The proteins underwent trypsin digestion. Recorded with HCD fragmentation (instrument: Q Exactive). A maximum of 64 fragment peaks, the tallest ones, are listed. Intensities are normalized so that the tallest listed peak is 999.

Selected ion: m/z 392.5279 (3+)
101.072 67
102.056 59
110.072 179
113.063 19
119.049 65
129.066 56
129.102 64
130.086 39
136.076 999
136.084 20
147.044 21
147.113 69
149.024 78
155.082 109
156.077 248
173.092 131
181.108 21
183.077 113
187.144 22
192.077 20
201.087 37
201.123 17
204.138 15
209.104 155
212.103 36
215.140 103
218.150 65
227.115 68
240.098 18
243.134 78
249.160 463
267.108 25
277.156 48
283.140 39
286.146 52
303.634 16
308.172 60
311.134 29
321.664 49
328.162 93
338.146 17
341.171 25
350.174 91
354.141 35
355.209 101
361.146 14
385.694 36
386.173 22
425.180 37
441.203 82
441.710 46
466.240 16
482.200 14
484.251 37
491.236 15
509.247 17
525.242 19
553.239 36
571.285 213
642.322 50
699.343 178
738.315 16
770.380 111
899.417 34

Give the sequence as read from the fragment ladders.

The neutral mass of the precursor (m/z 392.5279, 3+) is 1174.562 Da.

Stepping through the y ions from the C-terminus, beginning from water plus a proton (19.018):
y1 147.113: +128.095 = K
y2 218.150: +71.037 = A
y3 355.209: +137.059 = H
y4 484.251: +129.042 = E
y5 571.285: +87.034 = S
y6 642.322: +71.037 = A
y7 699.343: +57.021 = G
y8 770.380: +71.037 = A
y9 899.417: +129.037 = E
Remaining mass between the last y ion and MH+: 276.15 = a gap (could be L/I + Y, in either order)

The steps fix {276.15}EAGASEHAK, where a mass stands for residues that they leave open.

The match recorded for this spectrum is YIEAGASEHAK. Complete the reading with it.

- YI: calculated 276.147, observed 276.15
Total: 1174.562 Da calculated, 1174.562 Da from the precursor.

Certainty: high
Peak identities:
| m/z | ion |
|---|---|
| 136.076 | imm(Y) |
| 249.160 | a2 |
| 571.285 | y5 |
| 110.072 | imm(H) |
| 699.343 | y7 |
| 209.104 | int. HA |
| 173.092 | int. EA-CO |
| 183.077 | int. EA-H2O |
| 770.380 | y8 |
| 215.140 | int. IE-CO |
| 355.209 | y3 |
| 350.174 | y7²⁺ |
| 243.134 | int. IE |
| 147.113 | y1 |
| 101.072 | int. AG-CO |
| 218.150 | y2 |
| 129.102 | y1-H2O |
| 102.056 | imm(E) |
| 129.066 | int. AG |
| 286.146 | y5²⁺ |
| 642.322 | y6 |
| 321.664 | y6²⁺ |
| 277.156 | b2 |
| 130.086 | y1-NH3 |
| 484.251 | y4 |
| 425.180 | int. ASEH |
| 201.087 | int. EA |
| 385.694 | y8²⁺ |
| 354.141 | int. SEH |
| 899.417 | y9 |
| 341.171 | y7-H2O²⁺ |
| 267.108 | int. EH |
| 181.108 | int. HA-CO |
| 201.123 | y2-NH3 |
| 338.146 | int. EHA |
| 466.240 | y4-H2O |